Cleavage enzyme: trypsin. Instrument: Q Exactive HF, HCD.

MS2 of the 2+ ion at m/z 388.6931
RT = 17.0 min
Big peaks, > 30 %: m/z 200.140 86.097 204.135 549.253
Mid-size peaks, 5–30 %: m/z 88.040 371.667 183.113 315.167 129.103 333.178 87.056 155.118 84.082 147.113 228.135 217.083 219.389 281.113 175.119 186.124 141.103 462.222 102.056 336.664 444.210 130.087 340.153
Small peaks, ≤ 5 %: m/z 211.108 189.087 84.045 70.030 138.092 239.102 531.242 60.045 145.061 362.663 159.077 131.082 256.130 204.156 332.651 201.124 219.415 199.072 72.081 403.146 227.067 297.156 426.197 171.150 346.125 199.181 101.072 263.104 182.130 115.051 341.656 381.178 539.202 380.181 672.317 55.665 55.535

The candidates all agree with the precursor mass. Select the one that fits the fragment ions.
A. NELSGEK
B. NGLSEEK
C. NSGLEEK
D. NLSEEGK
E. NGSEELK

D - NLSEEGK. In terms of matched b and y ions, the counts are 3 for A, 1 for B, 1 for C, 8 for D and 1 for E.

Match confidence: 98%
Peaks accounted for: 60.05 imm. S, 84.05 imm. E-H2O, 84.08 imm. K-NH3, 86.10 imm. L/I, 87.06 a1, 102.06 imm. E, 129.10 y1-H2O, 130.09 y1-NH3, 147.11 y1, 183.11 internal LS-H2O, 186.12 y2-H2O, 189.09 internal SE-CO, 199.07 internal SE-H2O, 200.14 a2, 201.12 internal LS, 204.14 y2, 211.11 b2-NH3, 217.08 internal SE, 228.14 b2, 297.16 b3-H2O, 315.17 b3, 333.18 y3, 346.13 internal SEE, 380.18 parent-NH3++, 403.15 internal SEEG, 426.20 b4-H2O, 444.21 b4, 462.22 y4, 531.24 y5-H2O, 549.25 y5